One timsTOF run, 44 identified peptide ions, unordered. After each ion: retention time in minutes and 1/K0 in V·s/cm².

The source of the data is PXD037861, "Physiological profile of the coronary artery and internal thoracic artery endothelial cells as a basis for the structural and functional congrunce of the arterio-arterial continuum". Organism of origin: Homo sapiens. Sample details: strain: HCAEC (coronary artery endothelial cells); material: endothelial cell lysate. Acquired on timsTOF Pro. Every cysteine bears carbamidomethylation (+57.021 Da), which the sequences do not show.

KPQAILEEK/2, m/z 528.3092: 9.0 min, 1/K0 0.894
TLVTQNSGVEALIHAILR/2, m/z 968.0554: 44.5 min, 1/K0 1.244
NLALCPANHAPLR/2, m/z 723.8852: 16.5 min, 1/K0 1.051
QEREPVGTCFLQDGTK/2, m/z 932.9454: 17.8 min, 1/K0 1.131
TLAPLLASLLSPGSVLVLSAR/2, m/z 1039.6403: 47.2 min, 1/K0 1.257
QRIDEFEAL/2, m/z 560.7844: 23.1 min, 1/K0 0.875
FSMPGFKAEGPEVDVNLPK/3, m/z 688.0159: 30.5 min, 1/K0 1.003
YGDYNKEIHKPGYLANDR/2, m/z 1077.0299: 12.9 min, 1/K0 1.226
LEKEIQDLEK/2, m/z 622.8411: 13.4 min, 1/K0 0.987
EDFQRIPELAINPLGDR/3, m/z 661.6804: 32.1 min, 1/K0 0.866
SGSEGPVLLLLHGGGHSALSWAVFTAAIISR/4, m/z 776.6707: 46.7 min, 1/K0 1.057
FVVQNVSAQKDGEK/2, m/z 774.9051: 11.3 min, 1/K0 1.076
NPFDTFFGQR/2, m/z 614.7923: 31.5 min, 1/K0 0.922
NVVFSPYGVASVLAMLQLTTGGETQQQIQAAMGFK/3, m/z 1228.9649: 47.3 min, 1/K0 1.188
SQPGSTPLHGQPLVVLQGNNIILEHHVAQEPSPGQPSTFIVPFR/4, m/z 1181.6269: 36.2 min, 1/K0 1.252
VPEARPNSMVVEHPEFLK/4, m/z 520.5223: 20.8 min, 1/K0 0.859
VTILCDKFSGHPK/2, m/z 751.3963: 14.5 min, 1/K0 1.107
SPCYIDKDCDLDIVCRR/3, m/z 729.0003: 20.3 min, 1/K0 0.958
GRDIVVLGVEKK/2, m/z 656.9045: 13.4 min, 1/K0 0.999
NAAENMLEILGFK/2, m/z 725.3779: 42.5 min, 1/K0 0.989
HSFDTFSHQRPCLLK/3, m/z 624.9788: 16.6 min, 1/K0 0.911
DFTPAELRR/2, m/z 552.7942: 15.6 min, 1/K0 0.903
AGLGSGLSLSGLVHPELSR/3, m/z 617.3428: 31.8 min, 1/K0 0.947
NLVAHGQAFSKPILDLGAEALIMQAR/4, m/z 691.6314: 37.1 min, 1/K0 1.013
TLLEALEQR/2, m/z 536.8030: 25.8 min, 1/K0 0.887
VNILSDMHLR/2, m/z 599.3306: 24.8 min, 1/K0 0.966
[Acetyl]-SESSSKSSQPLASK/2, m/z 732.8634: 7.7 min, 1/K0 1.019
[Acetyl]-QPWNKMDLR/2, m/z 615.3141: 15.2 min, 1/K0 1.001
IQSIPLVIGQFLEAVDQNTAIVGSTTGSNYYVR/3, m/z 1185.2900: 47.3 min, 1/K0 1.253
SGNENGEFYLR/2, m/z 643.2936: 17.1 min, 1/K0 0.934
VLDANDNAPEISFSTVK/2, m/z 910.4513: 25.4 min, 1/K0 1.131
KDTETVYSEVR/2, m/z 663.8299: 10.3 min, 1/K0 0.983
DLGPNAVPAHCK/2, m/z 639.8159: 10.6 min, 1/K0 0.948
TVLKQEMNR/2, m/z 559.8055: 8.2 min, 1/K0 0.923
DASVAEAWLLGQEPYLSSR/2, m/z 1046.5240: 38.5 min, 1/K0 1.214
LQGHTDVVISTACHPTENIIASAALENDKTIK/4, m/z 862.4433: 25.8 min, 1/K0 1.118
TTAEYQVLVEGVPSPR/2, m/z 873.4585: 27.1 min, 1/K0 1.198
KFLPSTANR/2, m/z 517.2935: 9.6 min, 1/K0 0.855
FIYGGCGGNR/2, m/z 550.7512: 12.2 min, 1/K0 0.879
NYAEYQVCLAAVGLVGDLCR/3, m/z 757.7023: 40.8 min, 1/K0 1.045
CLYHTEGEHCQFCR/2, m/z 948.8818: 11.1 min, 1/K0 1.142
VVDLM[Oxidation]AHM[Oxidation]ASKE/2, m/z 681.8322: 9.1 min, 1/K0 0.994
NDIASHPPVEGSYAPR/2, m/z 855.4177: 14.2 min, 1/K0 1.119
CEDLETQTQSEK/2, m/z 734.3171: 8.5 min, 1/K0 0.996